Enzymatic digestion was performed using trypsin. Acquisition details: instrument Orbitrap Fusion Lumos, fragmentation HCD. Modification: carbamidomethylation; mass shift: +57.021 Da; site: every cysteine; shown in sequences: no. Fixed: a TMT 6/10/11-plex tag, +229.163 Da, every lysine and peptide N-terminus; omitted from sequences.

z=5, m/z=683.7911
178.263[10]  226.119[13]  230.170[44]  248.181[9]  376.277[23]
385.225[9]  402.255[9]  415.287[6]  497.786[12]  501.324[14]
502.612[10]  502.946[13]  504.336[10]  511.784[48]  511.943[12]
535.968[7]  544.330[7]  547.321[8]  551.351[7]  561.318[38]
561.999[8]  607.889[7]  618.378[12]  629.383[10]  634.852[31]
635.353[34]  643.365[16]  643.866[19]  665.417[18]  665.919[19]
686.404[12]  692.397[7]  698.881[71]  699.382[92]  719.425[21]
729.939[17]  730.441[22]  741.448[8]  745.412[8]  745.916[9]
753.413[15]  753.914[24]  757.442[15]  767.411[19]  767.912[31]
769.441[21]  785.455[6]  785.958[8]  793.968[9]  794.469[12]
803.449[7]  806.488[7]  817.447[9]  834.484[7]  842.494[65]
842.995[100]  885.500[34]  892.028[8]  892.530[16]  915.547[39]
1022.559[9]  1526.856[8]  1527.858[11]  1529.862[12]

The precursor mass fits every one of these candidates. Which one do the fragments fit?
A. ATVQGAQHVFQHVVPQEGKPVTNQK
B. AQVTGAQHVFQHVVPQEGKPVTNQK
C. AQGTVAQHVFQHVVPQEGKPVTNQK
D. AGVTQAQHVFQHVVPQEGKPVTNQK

Answer: A
Matched b and y ions by option: 24 for A, 22 for B, 21 for C and 21 for D.

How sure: 0.99
Ions assigned: 226.119 -> PQ internal, 230.170 -> intact tag, 376.277 -> y1, 402.255 -> b2, 415.287 -> GK internal, 501.324 -> b3, 504.336 -> y2, 511.784 -> b8^2, 511.943 -> b12^3, 544.330 -> EGK internal, 561.318 -> b9^2, 561.999 -> y11^3, 618.378 -> y3, 629.383 -> b4, 634.852 -> b10^2, 635.353 -> b10^2 M+1, 665.417 -> y8^2, 665.919 -> y8^2 M+1, 686.404 -> b5, 698.881 -> b11^2, 699.382 -> b11^2 M+1, 719.425 -> y4, 729.939 -> y9^2, 730.441 -> y9^2 M+1, 757.442 -> b6, 767.411 -> b12^2, 767.912 -> b12^2 M+1, 769.441 -> PQEGK internal, 785.455 -> y10-NH3^2, 785.958 -> y10-NH3^2 M+1, 793.968 -> y10^2, 794.469 -> y10^2 M+1, 842.494 -> y11^2, 842.995 -> y11^2 M+1, 885.500 -> b7, 892.028 -> y12^2, 892.530 -> y12^2 M+1, 915.547 -> y6, 1022.559 -> b8